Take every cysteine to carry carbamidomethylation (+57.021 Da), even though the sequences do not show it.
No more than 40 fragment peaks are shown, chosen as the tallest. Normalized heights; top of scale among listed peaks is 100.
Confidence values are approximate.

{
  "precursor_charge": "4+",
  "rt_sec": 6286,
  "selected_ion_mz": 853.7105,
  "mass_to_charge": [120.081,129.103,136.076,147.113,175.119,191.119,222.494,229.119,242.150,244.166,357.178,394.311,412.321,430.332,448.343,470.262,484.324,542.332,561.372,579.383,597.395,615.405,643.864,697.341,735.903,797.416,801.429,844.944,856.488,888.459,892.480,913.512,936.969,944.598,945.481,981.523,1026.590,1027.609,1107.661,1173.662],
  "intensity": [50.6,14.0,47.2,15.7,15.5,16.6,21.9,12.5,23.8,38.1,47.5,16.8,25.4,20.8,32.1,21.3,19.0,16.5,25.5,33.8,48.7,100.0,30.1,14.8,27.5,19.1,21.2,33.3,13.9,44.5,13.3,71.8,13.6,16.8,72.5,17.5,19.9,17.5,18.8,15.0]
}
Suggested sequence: IQDLPPVDLSLVNKDENAIYFLGNSLGLQPK via the M+1 peak [high, 90%]
Chemical formula: C155H248N38O48 | Monoisotopic mass: 3409.8133 Da | Cleavages seen: 11 of 30 | Source protein: Kynureninase (KYNU, Q16719) | Location: 51-81 | Organism: Homo sapiens
Peaks accounted for:
m/z 147.113: y1 +K
m/z 244.166: y2 +P
m/z 542.332: y5 +GLQ
m/z 856.488: y8 +NSL
m/z 913.512: y9 +G
m/z 1026.590: y10 +L
m/z 1173.662: y11 +F
m/z 242.150: b2 +IQ
m/z 357.178: b3 +D
m/z 470.262: b4 +L
m/z 981.523: b18++
m/z 129.103: y1-H2O
m/z 120.081: immonium F
m/z 136.076: immonium Y

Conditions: Organism of origin: Homo sapiens. Conditions of this sample: material: bladder tissue; method: LC-MS/MS, Q Exactive HF. For digestion, trypsin was used. Fragmented using HCD.